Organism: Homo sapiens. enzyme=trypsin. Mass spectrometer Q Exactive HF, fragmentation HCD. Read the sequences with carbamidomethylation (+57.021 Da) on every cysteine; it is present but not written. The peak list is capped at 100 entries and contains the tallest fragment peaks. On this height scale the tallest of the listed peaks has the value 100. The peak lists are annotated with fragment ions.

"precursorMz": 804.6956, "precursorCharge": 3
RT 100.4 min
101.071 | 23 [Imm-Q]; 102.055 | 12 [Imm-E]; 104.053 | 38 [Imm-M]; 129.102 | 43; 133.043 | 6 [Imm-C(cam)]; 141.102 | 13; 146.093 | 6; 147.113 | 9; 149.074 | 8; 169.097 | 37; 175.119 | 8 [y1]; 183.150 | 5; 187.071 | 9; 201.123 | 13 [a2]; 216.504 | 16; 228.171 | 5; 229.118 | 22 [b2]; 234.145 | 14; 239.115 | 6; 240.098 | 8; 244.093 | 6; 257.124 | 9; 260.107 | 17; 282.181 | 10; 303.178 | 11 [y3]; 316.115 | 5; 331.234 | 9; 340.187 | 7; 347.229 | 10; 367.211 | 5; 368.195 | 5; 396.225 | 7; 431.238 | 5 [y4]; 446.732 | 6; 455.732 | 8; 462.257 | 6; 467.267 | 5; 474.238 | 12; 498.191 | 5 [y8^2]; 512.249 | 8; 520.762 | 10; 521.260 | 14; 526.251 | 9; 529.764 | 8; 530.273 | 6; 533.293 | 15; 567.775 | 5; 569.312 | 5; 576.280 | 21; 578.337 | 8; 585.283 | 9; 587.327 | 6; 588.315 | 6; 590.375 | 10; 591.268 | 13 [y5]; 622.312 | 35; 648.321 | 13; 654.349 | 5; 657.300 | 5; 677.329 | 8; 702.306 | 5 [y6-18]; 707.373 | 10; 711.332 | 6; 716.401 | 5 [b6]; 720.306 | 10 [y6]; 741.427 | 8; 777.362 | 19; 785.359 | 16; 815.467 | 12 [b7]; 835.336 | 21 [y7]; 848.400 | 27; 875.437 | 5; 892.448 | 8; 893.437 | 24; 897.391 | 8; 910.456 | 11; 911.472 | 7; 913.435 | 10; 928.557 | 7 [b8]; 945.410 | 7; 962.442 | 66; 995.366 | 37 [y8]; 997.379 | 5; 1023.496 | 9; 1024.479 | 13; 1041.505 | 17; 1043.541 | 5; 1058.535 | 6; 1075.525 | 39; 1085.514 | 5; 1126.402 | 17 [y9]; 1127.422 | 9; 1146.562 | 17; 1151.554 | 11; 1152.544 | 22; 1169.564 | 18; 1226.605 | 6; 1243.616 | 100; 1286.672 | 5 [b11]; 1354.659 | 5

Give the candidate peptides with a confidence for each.
VEVKPYVLDDQMCDECQGAR (0.99)
Likely co-fragmented peptide: QQKPLEGEMQPAINAEDADLSK, 3+, precursor 804.73. Ions: y1 (147.113), y2 (234.145), b2 (257.124), y3 (347.229), y4 (462.257), y5 (533.293), y6 (648.321), y7 (777.362), y8 (848.400), y9 (962.442), b9 (1041.505), y10 (1075.525), y11 (1146.562), b10 (1169.564), y12 (1243.616)